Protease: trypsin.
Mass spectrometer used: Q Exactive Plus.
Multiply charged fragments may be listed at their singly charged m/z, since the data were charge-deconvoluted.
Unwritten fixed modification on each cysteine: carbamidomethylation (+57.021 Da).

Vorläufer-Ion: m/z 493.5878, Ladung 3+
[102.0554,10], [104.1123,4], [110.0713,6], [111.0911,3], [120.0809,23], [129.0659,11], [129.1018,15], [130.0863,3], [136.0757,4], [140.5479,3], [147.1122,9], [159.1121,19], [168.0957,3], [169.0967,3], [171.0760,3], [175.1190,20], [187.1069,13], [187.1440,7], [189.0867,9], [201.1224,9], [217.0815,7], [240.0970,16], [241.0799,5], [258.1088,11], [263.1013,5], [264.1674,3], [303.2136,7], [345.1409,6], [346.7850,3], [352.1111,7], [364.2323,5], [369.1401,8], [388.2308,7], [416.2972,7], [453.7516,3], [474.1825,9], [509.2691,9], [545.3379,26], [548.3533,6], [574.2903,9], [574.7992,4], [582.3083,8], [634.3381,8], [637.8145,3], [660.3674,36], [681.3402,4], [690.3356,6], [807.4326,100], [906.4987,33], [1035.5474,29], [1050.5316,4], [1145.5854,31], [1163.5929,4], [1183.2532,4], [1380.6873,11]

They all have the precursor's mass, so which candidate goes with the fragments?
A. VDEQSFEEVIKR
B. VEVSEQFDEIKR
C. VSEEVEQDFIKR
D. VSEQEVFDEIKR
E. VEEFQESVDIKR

Answer: D
Compare the matched b and y ions: 4 for A, 7 for B, 7 for C, 13 for D and 4 for E.

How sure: confident, 99%
Ions assigned: imm. E 102.06; imm. F 120.08; a2 159.11; b2-H2O 169.10; y1 175.12; b2 187.11; int. SE-CO 189.09; int. SE 217.08; int. EQ-H2O 240.10; int. EQ 258.11; int. FD 263.10; y4-H2O^2 264.17; y2 303.21; int. SEQ 345.14; y3 416.30; y7^2 453.75; int. SEQE 474.18; y8-H2O^2 509.27; y4 545.34; y9^2 582.31; y10-H2O^2 637.81; y5 660.37; y11-H2O^2 681.34; y11^2 690.34; y6 807.43; y7 906.50; y8 1035.55; y9-H2O 1145.59; y9 1163.59